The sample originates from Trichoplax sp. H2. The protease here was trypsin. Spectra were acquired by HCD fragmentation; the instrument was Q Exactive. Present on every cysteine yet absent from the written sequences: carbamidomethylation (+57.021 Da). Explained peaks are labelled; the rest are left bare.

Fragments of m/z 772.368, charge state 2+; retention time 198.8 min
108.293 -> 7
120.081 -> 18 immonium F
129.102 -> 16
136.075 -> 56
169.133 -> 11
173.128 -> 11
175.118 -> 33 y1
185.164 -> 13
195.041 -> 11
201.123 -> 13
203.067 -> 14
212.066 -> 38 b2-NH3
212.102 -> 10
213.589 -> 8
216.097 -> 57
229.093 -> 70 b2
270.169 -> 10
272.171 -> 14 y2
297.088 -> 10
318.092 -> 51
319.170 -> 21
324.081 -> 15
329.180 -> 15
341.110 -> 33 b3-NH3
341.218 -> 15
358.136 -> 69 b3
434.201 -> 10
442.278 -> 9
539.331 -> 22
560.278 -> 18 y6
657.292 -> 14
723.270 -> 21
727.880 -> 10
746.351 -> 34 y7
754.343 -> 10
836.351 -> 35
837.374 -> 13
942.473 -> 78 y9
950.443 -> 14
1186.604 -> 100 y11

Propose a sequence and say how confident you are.
NNEPFPVWGSGSPR
Est. probability: 99%

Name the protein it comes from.
GDP-L-fucose synthase (TRIADDRAFT_14880, B3RSB0, Trichoplax adhaerens), residues 191 to 204.

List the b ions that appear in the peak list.
b2 and b3.